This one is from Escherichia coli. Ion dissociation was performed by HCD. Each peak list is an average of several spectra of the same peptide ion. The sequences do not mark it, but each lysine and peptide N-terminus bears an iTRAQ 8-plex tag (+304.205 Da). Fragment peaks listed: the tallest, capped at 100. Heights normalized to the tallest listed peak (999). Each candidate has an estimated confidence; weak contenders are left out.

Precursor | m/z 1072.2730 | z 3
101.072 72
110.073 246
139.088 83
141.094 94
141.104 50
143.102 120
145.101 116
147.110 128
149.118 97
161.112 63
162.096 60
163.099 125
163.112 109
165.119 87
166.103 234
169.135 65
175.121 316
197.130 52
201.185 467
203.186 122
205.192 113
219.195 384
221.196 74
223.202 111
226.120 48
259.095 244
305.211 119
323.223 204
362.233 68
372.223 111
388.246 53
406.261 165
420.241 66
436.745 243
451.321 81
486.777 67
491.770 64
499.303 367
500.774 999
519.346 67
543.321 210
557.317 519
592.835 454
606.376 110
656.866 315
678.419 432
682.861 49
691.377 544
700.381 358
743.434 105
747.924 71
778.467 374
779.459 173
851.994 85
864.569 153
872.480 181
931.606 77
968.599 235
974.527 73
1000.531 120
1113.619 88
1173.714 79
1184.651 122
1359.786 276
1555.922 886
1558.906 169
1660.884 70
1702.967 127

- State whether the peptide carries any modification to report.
  No, nothing to report.

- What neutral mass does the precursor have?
  That works out to 3213.797 Da: (m/z − 1.00728) × 3.

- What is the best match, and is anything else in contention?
  #1 TLSHEQIAQSLFPVGELEKPQVR: 0.99

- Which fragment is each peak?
    500.774 b6 2+
  1555.922 y11
  691.377 b10-H2O 2+
  557.317 b7 2+
  592.835 b8 2+
  778.467 y11 2+
  499.303 y4
  700.381 b10 2+
  175.121 y1
  656.866 b9 2+
  1359.786 y9
  110.073 imm. H
  436.745 b5 2+
  872.480 b5
  406.261 b1
  1702.967 y12
  1184.651 b8
  1000.531 b6
  305.211 tag ion
  372.223 b4 2+
  606.376 b3
  743.434 b4
  1113.619 b7
  851.994 y12 2+
  1173.714 y7
  931.606 y5
  101.072 imm. Q
  747.924 b11-H2O 2+
  519.346 b2
  169.135 internal PV-CO
  491.770 b6-H2O 2+
  197.130 internal PV
  226.120 internal PQ

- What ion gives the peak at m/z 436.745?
  Identity of m/z 436.745: b5 2+ - the first 5 residues (TLSHE), charge 2+.

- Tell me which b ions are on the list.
  b1, b2, b3, b4, b5, b6, b7, b8, b9 and b10.